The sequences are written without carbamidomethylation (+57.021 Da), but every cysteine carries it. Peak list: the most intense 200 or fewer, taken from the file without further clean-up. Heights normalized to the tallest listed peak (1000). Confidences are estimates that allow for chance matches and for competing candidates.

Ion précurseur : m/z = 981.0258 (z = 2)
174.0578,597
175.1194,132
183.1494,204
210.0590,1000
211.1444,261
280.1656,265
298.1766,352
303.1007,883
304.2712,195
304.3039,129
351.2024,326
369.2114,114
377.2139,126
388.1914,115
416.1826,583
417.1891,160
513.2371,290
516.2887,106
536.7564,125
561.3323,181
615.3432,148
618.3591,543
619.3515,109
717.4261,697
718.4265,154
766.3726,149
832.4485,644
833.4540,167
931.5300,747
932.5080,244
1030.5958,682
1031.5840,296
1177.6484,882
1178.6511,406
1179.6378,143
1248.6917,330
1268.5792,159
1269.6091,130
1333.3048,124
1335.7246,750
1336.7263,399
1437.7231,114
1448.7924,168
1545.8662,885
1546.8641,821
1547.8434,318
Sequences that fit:
#1 [Acetyl]-MELPLSAFVVDVGALTTR, probability 0.99
Calculated monoisotopic mass: 1960.0339 Da
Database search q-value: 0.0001
Source protein: Actin like protein ALP2a (TGGT1_258050, S7WER0)
Position in protein: 1-18
Order taken from the database: A14-L15
Fragment matches:
- b1, 174.0578
- y1, 175.1194
- LP-CO internal, 183.1494
- LP internal, 211.1444
- PLS-H2O internal, 280.1656
- PLS internal, 298.1766
- b2, 303.1007
- PLSA internal, 369.2114
- y3, 377.2139
- a3, 388.1914
- b3, 416.1826
- b3 isotope, 417.1891
- b4, 513.2371
- y5, 561.3323
- y6, 618.3591
- y7, 717.4261
- y7 isotope, 718.4265
- b7-H2O, 766.3726
- y8, 832.4485
- y8 isotope, 833.4540
- y9, 931.5300
- y10, 1030.5958
- y11, 1177.6484
- y11 isotope, 1178.6511
- y12, 1248.6917
- y13, 1335.7246
- y13 isotope, 1336.7263
- y14, 1448.7924
- y15, 1545.8662
- y15 isotope, 1546.8641

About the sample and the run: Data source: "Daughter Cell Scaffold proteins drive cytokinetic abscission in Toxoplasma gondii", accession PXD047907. Sampled organism(s): Toxoplasma gondii GT1. Sample conditions: material: tachyzoites. Proteins were cut into peptides with trypsin. Acquired on Q Exactive.